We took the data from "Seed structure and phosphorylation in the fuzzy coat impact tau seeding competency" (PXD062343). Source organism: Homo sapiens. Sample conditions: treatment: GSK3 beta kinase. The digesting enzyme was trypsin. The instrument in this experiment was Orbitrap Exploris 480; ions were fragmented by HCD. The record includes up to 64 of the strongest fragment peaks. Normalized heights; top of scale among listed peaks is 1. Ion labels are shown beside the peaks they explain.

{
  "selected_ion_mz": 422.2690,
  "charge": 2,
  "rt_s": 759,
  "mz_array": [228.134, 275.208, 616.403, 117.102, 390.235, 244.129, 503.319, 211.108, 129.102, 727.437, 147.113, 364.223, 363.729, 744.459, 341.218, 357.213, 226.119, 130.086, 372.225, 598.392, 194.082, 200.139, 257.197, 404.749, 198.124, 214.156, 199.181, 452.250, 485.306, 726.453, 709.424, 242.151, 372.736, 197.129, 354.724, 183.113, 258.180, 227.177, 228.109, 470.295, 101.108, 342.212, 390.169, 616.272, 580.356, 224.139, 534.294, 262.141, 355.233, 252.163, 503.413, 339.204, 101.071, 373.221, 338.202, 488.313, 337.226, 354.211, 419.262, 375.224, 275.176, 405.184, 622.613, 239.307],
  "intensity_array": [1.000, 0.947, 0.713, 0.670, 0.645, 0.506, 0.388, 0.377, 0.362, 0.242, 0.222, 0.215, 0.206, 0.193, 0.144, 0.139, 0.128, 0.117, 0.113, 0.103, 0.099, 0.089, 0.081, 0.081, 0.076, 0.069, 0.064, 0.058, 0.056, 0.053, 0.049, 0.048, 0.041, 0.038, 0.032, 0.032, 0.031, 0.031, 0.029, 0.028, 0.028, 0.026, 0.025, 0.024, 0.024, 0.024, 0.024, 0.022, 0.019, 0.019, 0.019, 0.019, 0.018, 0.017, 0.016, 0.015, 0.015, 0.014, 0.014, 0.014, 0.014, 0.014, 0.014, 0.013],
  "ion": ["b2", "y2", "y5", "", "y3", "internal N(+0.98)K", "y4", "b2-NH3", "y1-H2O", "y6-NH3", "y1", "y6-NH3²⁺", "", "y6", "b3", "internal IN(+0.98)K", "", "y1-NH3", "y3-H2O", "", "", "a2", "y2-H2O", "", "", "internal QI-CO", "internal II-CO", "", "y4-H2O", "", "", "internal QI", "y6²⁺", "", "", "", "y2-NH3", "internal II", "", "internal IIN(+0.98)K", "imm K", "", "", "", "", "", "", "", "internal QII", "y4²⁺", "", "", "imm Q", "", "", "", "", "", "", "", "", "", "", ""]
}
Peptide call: VQIIN(+0.98)KK
Posterior probability: 99%
Calculated mass: 842.5226 Da | Matched intensity: 77% | Protein: Microtubule-associated protein tau (MAPT, P10636) | Position in protein: 592-598